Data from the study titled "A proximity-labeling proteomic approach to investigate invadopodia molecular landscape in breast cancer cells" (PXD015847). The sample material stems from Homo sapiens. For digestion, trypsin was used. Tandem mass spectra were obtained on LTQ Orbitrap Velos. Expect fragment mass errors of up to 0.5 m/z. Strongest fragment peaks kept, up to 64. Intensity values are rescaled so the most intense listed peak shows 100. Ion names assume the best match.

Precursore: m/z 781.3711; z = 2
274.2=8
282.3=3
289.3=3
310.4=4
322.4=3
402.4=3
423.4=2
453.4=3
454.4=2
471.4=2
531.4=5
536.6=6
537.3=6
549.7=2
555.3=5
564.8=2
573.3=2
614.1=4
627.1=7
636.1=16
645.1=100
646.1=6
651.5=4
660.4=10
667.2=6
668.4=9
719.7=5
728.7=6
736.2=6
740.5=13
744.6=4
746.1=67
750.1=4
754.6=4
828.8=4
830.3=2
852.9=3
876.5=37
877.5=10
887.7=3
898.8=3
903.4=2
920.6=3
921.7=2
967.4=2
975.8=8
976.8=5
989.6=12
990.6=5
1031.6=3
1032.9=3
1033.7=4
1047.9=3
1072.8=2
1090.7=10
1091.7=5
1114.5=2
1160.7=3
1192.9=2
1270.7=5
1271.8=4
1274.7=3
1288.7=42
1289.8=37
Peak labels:
| m/z | ion |
|---|---|
| 289.3 | y2 |
| 402.4 | y3 |
| 531.4 | y4 |
| 660.4 | y5 |
| 876.5 | y7 |
| 989.6 | y8 |
| 1090.7 | y9 |
| 1288.7 | y11 |
| 645.1 | y11 2+ |
| 274.2 | b2 |
| 573.3 | b5 |
| 1031.6 | b9 |
| 1160.7 | b10 |
| 1270.7 | y11-H2O |
| 636.1 | y11-H2O 2+ |
| 555.3 | b5-H2O |
| 668.4 | b6-H2O |
| 877.5 | y7 isotope |
| 990.6 | y8 isotope |
| 1091.7 | y9 isotope |
| 1289.8 | y11 isotope |
Peptide: [Carbamidomethyl]-TDPTTLTDEEINR
Match confidence: 0.40
Close rivals: TD[Carbamidomethyl]PTTLTDEEINR (prob. 0.35); something else (prob. 0.25)
The fragments leave the site open.
Precursor neutral mass: 1560.728 Da